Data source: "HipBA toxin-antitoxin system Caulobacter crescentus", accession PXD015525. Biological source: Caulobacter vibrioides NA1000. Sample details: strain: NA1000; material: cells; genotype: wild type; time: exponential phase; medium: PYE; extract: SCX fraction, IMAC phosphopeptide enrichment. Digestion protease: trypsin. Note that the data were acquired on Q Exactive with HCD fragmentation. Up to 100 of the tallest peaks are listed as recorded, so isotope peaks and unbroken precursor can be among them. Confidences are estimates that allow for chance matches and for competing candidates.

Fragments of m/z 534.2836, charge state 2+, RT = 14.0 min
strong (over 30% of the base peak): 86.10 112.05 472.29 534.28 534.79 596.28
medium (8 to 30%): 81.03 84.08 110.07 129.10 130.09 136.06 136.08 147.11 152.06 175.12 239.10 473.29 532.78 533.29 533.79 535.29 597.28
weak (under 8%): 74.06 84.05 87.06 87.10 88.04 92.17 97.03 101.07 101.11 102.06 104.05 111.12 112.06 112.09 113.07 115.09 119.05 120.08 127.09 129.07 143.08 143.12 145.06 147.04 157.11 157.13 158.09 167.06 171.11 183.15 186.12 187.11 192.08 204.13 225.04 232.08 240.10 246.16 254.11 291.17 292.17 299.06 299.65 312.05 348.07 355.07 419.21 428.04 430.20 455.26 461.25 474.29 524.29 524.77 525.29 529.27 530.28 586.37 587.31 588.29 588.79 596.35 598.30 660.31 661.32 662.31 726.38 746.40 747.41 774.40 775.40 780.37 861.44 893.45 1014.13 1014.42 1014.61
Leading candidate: [-17.0265]-QAAARDPSLR
Estimated confidence: 0.99
Mods: cyclisation to pyroglutamate on the N-terminus | Calculated mass: 1066.5520 Da | Intensity explained: 46% | Cleavages seen: 5 of 9 | Protein match: Two-component receiver protein CpdR (cpdR, A0A0H3C5J9) | Location: 65-74 | Protein's organism: Caulobacter vibrioides | Neutral mass: 1066.553 Da | Residues whose order the peaks leave open: Q1-A3, A4-R5, P7-S8
Peak labels: 84.05 is a1, 86.10 is immonium L/I, 87.10 is immonium L/I M+1, 88.04 is immonium D, 101.07 is immonium Q, 112.09 is immonium R-NH3, 157.11 is y1-H2O, 158.09 is y1-NH3, 175.12 is y1, 254.11 is b3, 455.26 is y4-NH3, 472.29 is y4, 473.29 is y4 M+1, 474.29 is y4 M+2, 534.28 is p 2+, 534.79 is p 2+ M+1, 535.29 is p 2+ M+2, 587.31 is y5, 596.28 is b6, 597.28 is b6 M+1, 780.37 is b8, 893.45 is b9